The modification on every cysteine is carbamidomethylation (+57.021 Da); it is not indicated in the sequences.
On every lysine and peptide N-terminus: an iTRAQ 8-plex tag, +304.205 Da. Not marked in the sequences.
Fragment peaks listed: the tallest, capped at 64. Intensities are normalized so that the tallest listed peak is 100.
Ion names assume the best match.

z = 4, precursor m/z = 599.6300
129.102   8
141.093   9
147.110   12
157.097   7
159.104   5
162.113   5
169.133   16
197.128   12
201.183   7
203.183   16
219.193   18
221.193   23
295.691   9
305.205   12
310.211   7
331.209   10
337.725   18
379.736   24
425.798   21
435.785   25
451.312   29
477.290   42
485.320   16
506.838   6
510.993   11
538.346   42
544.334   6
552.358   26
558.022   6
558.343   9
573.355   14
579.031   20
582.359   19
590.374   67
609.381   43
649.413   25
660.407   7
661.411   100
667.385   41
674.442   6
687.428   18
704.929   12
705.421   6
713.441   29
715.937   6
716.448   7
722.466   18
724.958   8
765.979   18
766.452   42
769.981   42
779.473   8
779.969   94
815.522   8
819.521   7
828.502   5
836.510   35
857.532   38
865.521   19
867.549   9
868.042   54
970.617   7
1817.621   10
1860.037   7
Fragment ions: b4 661.411, b3 590.374, y10^2+ 868.042, y4 766.452, y8^2+ 769.981, b2 477.290, y3 667.385, b6 857.532, y1 451.312, y7^2+ 713.441, y2 552.358, y6^2+ 649.413, y10^3+ 579.031, y5 865.521, internal-PV-28 169.133, internal-PV 197.128, cleaved tag 305.205, y7-17^2+ 704.929, b10^2+ 815.522, b7 970.617, internal-PVI 310.211, y9^2+ 819.521, y7-17^2+ iso1 705.421, internal-IQK 674.442
Best candidate: TALAPVIQKVVDTK
Chance of being right: 99%
Next best: -
Calculated mass: 2394.4978 Da
Bonds covered: 12 of 13
Neutral mass: 2394.491 Da
Order not fixed by the main ion series: T1-A2

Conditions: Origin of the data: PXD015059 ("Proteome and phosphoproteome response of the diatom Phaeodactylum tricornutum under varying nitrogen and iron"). Organism: Phaeodactylum tricornutum. Sample details: material: cells; fraction: fraction 3. The spectra were recorded on LTQ Orbitrap Velos.